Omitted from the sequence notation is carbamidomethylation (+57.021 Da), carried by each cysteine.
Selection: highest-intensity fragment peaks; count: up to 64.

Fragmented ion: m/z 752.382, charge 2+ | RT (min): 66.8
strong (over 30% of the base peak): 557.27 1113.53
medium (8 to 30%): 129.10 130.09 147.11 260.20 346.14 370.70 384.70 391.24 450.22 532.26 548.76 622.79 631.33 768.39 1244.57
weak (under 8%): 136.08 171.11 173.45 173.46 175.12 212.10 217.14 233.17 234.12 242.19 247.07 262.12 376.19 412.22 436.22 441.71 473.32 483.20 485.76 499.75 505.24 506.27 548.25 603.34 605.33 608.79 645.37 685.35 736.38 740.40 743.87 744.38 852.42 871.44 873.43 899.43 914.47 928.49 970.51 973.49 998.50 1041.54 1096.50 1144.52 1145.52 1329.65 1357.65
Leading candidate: NFNRVHMVDMIK
Confidence in the match: 0.99
PTMs: none
Elemental formula: C65H106N20O17S2
Explained intensity: 82%
Backbone bonds with an ion: 9 of 11
Protein match: Lysine--tRNA ligase (lysS, Q8RG52)
Species: Fusobacterium nucleatum
Residues the ladder does not order: N1-F2, N3-R4
Fragment matches:
* 129.10 = y1-18
* 130.09 = y1-17
* 147.11 = y1
* 234.12 = a2
* 242.19 = y2-18
* 247.07 = int DM
* 260.20 = y2
* 262.12 = b2
* 346.14 = int MVD
* 376.19 = b6-17^2
* 384.70 = b6^2
* 391.24 = y3
* 441.71 = b7-17^2
* 450.22 = b7^2
* 483.20 = int HMVD
* 499.75 = b8^2
* 506.27 = y4
* 532.26 = b4
* 548.76 = b9-17^2
* 557.27 = b9^2
* 603.34 = a5
* 605.33 = y5
* 622.79 = b10^2
* 631.33 = b5
* 736.38 = y6
* 740.40 = a6
* 743.87 = precursor-17^2
* 744.38 = precursor-17^2 M+1
* 768.39 = b6
* 871.44 = a7
* 873.43 = y7
* 899.43 = b7
* 970.51 = a8
* 998.50 = b8
* 1096.50 = b9-17
* 1113.53 = b9
* 1244.57 = b10
* 1329.65 = a11
* 1357.65 = b11

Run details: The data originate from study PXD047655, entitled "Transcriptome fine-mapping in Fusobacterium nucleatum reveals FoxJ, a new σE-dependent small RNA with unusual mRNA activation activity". Species of origin: Fusobacterium nucleatum subsp. nucleatum ATCC 23726. Experimental condition: strain: ATCC 23726; material: cells; genome: NZ_CP028109.1. Enzyme used for proteolysis: trypsin. Which instrument and fragmentation? Orbitrap Fusion and HCD.